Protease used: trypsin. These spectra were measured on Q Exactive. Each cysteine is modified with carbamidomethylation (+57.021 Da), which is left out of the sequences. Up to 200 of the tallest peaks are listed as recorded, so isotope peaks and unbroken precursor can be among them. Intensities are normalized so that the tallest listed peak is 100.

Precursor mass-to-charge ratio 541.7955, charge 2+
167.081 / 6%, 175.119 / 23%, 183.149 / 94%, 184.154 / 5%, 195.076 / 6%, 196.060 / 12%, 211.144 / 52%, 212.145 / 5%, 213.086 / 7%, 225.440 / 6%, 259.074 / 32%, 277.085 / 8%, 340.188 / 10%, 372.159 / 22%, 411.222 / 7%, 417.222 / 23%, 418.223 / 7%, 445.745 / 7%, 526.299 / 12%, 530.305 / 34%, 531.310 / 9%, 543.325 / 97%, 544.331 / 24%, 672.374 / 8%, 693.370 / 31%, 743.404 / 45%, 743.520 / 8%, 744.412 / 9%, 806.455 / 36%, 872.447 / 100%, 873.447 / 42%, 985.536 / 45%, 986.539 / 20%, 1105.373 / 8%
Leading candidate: PLEAEPGTIR
Probability: 0.99
Monoisotopic mass: 1081.5768 Da | Matched intensity: 55% | Backbone bonds with an ion: 5 of 9 | Precursor neutral mass: 1081.576 Da
Peaks accounted for: 175.119 y1, 183.149 a2, 184.154 a2+i, 211.144 b2, 212.145 b2+i, 340.188 b3, 411.222 b4, 526.299 y5-17, 672.374 y6, 743.404 y7, 744.412 y7+i, 872.447 y8, 873.447 y8+i, 985.536 y9, 986.539 y9+i